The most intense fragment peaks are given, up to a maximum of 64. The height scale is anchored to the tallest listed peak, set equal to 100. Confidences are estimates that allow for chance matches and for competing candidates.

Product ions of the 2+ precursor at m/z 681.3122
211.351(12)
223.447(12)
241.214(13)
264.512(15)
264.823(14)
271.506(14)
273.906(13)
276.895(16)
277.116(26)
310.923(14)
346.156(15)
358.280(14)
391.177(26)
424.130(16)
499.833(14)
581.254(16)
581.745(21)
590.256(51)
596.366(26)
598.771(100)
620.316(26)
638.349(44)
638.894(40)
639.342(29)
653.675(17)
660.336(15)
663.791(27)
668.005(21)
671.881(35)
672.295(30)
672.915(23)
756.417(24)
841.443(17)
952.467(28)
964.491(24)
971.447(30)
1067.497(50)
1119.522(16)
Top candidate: WGFTKFNADEF, confident, 99%
Mods: none; Molecular formula: C66H84N14O18; Calculated mass: 1360.6088 Da; Residues the ladder does not order: W1-F3, T4-K5, F6-A8
Annotation: 598.77: b_10^2, 590.26: b_10-NH3^2, 1067.50: b_9, 971.45: y_8, 952.47: b_8, 620.32: b_5, 391.18: b_3, 277.12: y_2-H2O

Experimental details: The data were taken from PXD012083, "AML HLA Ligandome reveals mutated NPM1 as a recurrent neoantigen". Species of origin: Homo sapiens. Sample conditions: material: peripheral blood mononuclear cells; clinical group: acute myeloid leukemia; extract: HLA-bound peptides (immunoprecipitation). No enzymatic digestion preceded the measurement of these peptides. Fragmented by CID.